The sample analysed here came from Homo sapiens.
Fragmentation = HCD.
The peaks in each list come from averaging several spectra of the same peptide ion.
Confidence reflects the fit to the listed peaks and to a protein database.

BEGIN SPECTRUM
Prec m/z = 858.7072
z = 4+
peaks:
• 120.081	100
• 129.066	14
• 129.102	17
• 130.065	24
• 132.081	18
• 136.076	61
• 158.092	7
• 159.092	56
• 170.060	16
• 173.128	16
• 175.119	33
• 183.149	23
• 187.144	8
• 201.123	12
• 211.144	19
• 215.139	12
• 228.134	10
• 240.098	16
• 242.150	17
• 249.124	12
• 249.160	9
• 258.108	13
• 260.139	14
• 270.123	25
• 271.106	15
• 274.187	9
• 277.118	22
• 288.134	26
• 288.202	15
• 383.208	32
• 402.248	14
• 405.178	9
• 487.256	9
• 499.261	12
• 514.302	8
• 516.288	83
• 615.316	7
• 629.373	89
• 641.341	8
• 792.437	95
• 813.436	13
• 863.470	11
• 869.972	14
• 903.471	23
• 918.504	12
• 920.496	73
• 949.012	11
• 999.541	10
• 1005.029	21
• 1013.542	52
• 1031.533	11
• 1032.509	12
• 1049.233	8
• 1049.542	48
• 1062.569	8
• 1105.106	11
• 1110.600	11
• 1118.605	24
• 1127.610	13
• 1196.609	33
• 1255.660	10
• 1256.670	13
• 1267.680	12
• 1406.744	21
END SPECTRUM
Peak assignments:
175.119,y1 +R
288.202,y2 +L
402.248,y3 +N
516.288,y4 +N
629.373,y5 +I
792.437,y6 +Y
920.496,y7 +Q
1049.542,y8 +E
1196.609,y9 +F
1406.744,y11 +PL
288.134,b2 +WT
514.302,b4 +LL
949.012,b16²⁺
1013.542,b17²⁺ +E
1118.605,b19²⁺ +PL
1256.670,b21²⁺ +FE
158.092,y1-NH3
499.261,y4-NH3
903.471,y7-NH3
1031.533,y8-H2O
1032.509,y8-NH3
270.123,b2-H2O
383.208,b3-H2O
1005.029,b17-NH3²⁺
260.139,a2
173.128,int. TV-CO
183.149,int. PL-CO
187.144,int. TL-CO
201.123,int. TV
211.144,int. PL
215.139,int. TL
228.134,int. NL
240.098,int. QE-H2O
242.150,int. LQ
249.124,int. FE-CO
258.108,int. QE
277.118,int. FE
405.178,int. FEQ
487.256,int. EPLF
615.316,int. PLFEQ
120.081,imm. F
136.076,imm. Y
159.092,imm. W
Rank 1: WTLLQEQGTKTVRQNLEPLFEQYINNLR (90%)
Chemical formula: C154H243N43O46
Monoisotopic mass: 3430.7997 Da
Bonds covered: 13 of 27
Residues the ladder does not order: W1-T2, Q5-L16, P18-L19